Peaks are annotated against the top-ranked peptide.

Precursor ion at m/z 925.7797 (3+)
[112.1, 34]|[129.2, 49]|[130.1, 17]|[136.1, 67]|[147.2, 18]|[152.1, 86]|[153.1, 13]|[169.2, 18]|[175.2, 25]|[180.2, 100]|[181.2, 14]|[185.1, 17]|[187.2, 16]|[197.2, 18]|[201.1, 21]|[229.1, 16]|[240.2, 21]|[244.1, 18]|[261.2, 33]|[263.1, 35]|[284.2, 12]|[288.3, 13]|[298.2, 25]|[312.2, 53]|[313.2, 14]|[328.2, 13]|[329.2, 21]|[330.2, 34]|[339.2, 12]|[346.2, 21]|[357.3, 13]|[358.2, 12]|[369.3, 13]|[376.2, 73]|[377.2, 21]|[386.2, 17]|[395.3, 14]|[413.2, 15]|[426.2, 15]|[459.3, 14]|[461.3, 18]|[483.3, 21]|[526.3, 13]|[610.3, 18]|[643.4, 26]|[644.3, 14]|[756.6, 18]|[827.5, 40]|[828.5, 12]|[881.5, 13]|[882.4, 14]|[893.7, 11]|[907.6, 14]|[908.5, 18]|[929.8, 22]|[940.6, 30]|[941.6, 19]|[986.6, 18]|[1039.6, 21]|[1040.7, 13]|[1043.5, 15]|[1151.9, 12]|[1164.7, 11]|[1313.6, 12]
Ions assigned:
y1	147.2
y3	346.2
y4	483.3
y5	643.4
y6	756.6
y7	827.5
y8	940.6
y9	1039.6
y16++	929.8
y17++	986.6
b2	261.2
b3	376.2
y1-H2O	129.2
y2-NH3	201.1
y3-NH3	329.2
a4	461.3
b3 M+1	377.2
y5 M+1	644.3
y7 M+1	828.5
y8 M+1	941.6
y9 M+1	1040.7
Assignment: LM[Oxidation]DLTTLNDDDTDEKVIALC[Carbamidomethyl]HQAK (prob. 99%)
Mods: oxidation on M2 and carbamidomethylation on C20 | Chemical formula: C115H191N31O44S2 | Intensity explained: 36% | Cleavages seen: 12 of 23 | From protein: Deoxyribose-phosphate aldolase (deoC, Q8XB36) | Protein's organism: Escherichia coli | Order not shown by the fragments: L1-M2, L4-L7, D9-K15, Q22-A23

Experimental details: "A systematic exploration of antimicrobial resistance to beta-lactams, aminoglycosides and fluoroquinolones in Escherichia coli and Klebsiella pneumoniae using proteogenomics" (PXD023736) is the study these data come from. The sample material stems from Escherichia coli. Overnight Mueller-Hinton II broth cultures pelleted; lysis in deoxycholate buffer with heat and sonication, reduction, alkylation, acetone precipitation, trypsin digestion; nano-LC C18 90-min gradient, Orbitrap Fusion Lumos DDA, HCD with ion trap MS/MS. Experimental condition: material: cell pellet; medium: Mueller-Hinton II broth; time: overnight culture. Enzyme: trypsin. Setup: Orbitrap Fusion Lumos, HCD. Low-resolution MS/MS; allow 0.5 m/z on fragment masses.